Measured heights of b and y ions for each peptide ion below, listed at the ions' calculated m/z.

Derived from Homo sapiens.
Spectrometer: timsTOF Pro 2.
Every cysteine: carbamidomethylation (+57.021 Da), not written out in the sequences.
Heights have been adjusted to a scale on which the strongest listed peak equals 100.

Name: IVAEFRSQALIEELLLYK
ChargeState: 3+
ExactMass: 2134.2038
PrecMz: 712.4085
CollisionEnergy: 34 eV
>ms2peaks
- [213.1598, 37%] b2
- [310.1761, 27%] y2
- [423.2602, 33%] y3
- [466.2534, 48%] b8^2+
- [501.7720, 25%] b9^2+
- [614.8561, 35%] b11^2+
- [649.4283, 25%] y5
- [716.4090, 23%] b6
- [778.4709, 38%] y6
- [788.4589, 37%] y13^2+
- [861.9931, 41%] y14^2+
- [907.5135, 26%] y7
- [926.5144, 16%] y15^2+
- [931.4996, 33%] b8
- [962.0330, 100%] y16^2+
- [1002.5367, 4%] b9
- [1011.5671, 57%] y17^2+
- [1020.5976, 19%] y8
- [1115.6207, 25%] b10
$$$$

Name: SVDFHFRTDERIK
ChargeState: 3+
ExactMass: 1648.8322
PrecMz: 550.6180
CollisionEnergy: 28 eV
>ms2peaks
- [302.1347, 19%] b3
- [416.2980, 15%] y3
- [459.2618, 17%] y7^2+
- [495.7432, 12%] b8^2+
- [532.7960, 32%] y8^2+
- [545.3406, 14%] y4
- [553.2567, 16%] b9^2+
- [586.2620, 14%] b5
- [601.3254, 30%] y9^2+
- [617.7780, 19%] b10^2+
- [660.3675, 20%] y5
- [674.8597, 37%] y10^2+
- [732.3731, 100%] y11^2+
- [733.3304, 7%] b6
- [752.3706, 24%] b12^2+
- [761.4152, 23%] y6
- [781.9073, 11%] y12^2+
- [889.4315, 11%] b7
- [1105.5061, 4%] b9
$$$$

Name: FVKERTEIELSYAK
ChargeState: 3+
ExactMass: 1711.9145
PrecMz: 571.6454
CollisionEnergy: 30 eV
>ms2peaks
- [218.1499, 10%] y2
- [247.1441, 14%] b2
- [381.2133, 19%] y3
- [445.7402, 23%] b7^2+
- [468.2453, 23%] y4
- [504.2816, 12%] b4
- [566.8035, 15%] b9^2+
- [581.3293, 9%] y5
- [605.3273, 21%] y10^2+
- [623.3455, 16%] b10^2+
- [666.8615, 15%] b11^2+
- [669.8486, 30%] y11^2+
- [710.3719, 8%] y6
- [733.8961, 100%] y12^2+
- [748.3932, 8%] b12^2+
- [783.4303, 38%] y13^2+
- [783.9117, 11%] b13^2+
- [823.4560, 7%] y7
- [890.4730, 9%] b7
- [1003.5571, 8%] b8
- [1132.5997, 11%] b9
- [1332.7158, 1%] b11
$$$$

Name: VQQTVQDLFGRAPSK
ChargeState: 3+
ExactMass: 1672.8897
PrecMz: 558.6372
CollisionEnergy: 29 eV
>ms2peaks
- [228.1343, 9%] b2
- [234.1448, 3%] y2
- [308.1823, 4%] y6^2+
- [331.1976, 10%] y3
- [356.1928, 14%] b3
- [381.7165, 5%] y7^2+
- [402.2347, 7%] y4
- [438.2585, 11%] y8^2+
- [457.2405, 10%] b4
- [495.7720, 12%] y9^2+
- [556.3090, 6%] b5
- [558.3358, 5%] y5
- [559.8013, 33%] y10^2+
- [609.3355, 44%] y11^2+
- [615.3573, 23%] y6
- [659.8593, 52%] y12^2+
- [672.3569, 1%] b12^2+
- [684.3675, 1%] b6
- [720.8834, 5%] b13^2+
- [723.8886, 100%] y13^2+
- [762.4257, 28%] y7
- [764.3994, 4%] b14^2+
- [787.9179, 17%] y14^2+
- [799.3945, 4%] b7
- [875.5098, 17%] y8
- [912.4785, 3%] b8
- [990.5367, 17%] y9
- [1116.5684, 5%] b10
- [1118.5953, 13%] y10
- [1217.6637, 4%] y11
- [1272.6696, 2%] b11
- [1318.7114, 2%] y12
- [1343.7067, 2%] b12
$$$$

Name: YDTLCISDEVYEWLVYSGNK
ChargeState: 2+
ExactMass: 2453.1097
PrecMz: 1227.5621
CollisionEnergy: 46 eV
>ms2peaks
- [261.1557, 52%] y2
- [380.1452, 52%] b3
- [405.2092, 43%] y4
- [493.2293, 21%] b4
- [568.2725, 100%] y5
- [653.2599, 55%] b5
- [667.3409, 44%] y6
- [766.3440, 47%] b6
- [780.4250, 32%] y7
- [966.5043, 47%] y8
- [968.4030, 31%] b8
- [1095.5470, 27%] y9
- [1097.4456, 14%] b9
- [1196.5140, 25%] b10
- [1258.6102, 9%] y10
- [1357.6787, 22%] y11
- [1359.5773, 58%] b11
- [1688.7803, 5%] y14
$$$$

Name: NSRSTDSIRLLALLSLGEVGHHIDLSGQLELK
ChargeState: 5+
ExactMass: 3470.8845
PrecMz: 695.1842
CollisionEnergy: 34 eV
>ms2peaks
- [223.1113, 24%] b4^2+
- [260.1969, 31%] y2
- [389.2395, 30%] y3
- [444.2635, 25%] y8^2+
- [502.3235, 15%] y4
- [509.2572, 40%] b9^2+
- [565.7993, 17%] b10^2+
- [622.3413, 38%] b11^2+
- [626.8484, 28%] y11^2+
- [630.3821, 18%] y5
- [657.8599, 36%] b12^2+
- [661.2900, 16%] b6
- [687.4036, 32%] y6
- [695.3779, 47%] y12^2+
- [714.4019, 100%] b13^2+
- [723.8886, 38%] y13^2+
- [770.9439, 77%] b14^2+
- [773.4229, 33%] y14^2+
- [774.4356, 21%] y7
- [814.4600, 52%] b15^2+
- [837.9441, 25%] y15^2+
- [866.4548, 50%] y16^2+
- [871.0020, 12%] b16^2+
- [887.5197, 15%] y8
- [899.5127, 67%] b17^2+
- [964.0340, 7%] b18^2+
- [966.5129, 40%] y18^2+
- [1002.5466, 19%] y9
- [1013.5682, 13%] b19^2+
- [1079.5969, 13%] y20^2+
- [1110.6084, 16%] b21^2+
- [1115.6306, 41%] y10
- [1252.6896, 16%] y11
- [1389.7485, 6%] y12
$$$$

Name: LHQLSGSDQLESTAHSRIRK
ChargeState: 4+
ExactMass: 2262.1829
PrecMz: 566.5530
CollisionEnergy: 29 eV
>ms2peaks
- [246.6501, 3%] b4^2+
- [251.1503, 35%] b2
- [379.2088, 44%] b3
- [398.7487, 36%] y6^2+
- [492.2929, 39%] b4
- [528.3071, 68%] y9^2+
- [579.3250, 23%] b5
- [592.8284, 100%] y10^2+
- [636.3464, 30%] b6
- [649.3704, 71%] y11^2+
- [713.3997, 55%] y12^2+
- [723.3784, 18%] b7
- [770.9131, 25%] y13^2+
- [838.4053, 21%] b8
- [886.4559, 40%] y16^2+
- [966.4639, 27%] b9
- [1079.5480, 24%] b10
- [1396.6703, 3%] b13
$$$$

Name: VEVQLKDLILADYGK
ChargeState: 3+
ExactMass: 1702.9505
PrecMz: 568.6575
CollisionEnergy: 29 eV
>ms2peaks
- [229.1183, 42%] b2
- [328.1867, 31%] b3
- [367.1976, 49%] y3
- [390.2185, 42%] y7^2+
- [406.7292, 35%] b7^2+
- [456.2453, 42%] b4
- [482.2245, 19%] y4
- [553.2617, 41%] y5
- [569.3293, 40%] b5
- [576.3553, 44%] b10^2+
- [624.8635, 40%] y11^2+
- [666.3457, 100%] y6
- [688.8928, 45%] y12^2+
- [697.4243, 17%] b6
- [738.4271, 61%] y13^2+
- [779.4298, 20%] y7
- [802.9484, 23%] y14^2+
- [812.4512, 25%] b7
- [892.5139, 33%] y8
- [925.5353, 26%] b8
- [1007.5408, 14%] y9
- [1038.6194, 14%] b9
- [1135.6357, 28%] y10
- [1248.7198, 18%] y11
$$$$

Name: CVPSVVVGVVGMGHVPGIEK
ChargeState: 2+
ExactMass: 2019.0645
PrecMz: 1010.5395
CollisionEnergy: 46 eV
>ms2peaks
- [260.1064, 96%] b2
- [276.1554, 91%] y2
- [543.2595, 40%] b5
- [543.3137, 94%] y5
- [642.3821, 65%] y6
- [741.3964, 62%] b7
- [967.5030, 77%] y9
- [996.5547, 57%] b10
- [1024.5244, 59%] y10
- [1123.5929, 41%] y11
- [1279.6827, 100%] y13
- [1378.7511, 58%] y14
- [1477.8196, 54%] y15
$$$$

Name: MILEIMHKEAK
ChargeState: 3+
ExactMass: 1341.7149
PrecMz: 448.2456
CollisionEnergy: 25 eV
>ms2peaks
- [347.1925, 44%] y3
- [475.2875, 49%] y4
- [493.2604, 69%] y8^2+
- [549.8024, 91%] y9^2+
- [612.3464, 100%] y5
- [743.3868, 57%] y6
- [856.4709, 37%] y7
- [985.5135, 37%] y8
- [1098.5975, 20%] y9
$$$$

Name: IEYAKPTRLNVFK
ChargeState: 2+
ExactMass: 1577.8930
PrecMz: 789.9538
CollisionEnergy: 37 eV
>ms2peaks
- [243.1339, 69%] b2
- [294.1812, 58%] y2
- [393.2496, 58%] y3
- [406.1973, 6%] b3
- [477.2344, 35%] b4
- [507.2926, 55%] y4
- [605.3293, 50%] b5
- [620.3766, 45%] y5
- [702.3821, 32%] b6
- [776.4777, 31%] y6
- [877.5254, 47%] y7
- [959.5309, 37%] b8
- [974.5782, 61%] y8
- [1102.6731, 36%] y9
- [1173.7102, 48%] y10
- [1186.6578, 56%] b10
- [1285.7263, 100%] b11
- [1336.7736, 33%] y11
$$$$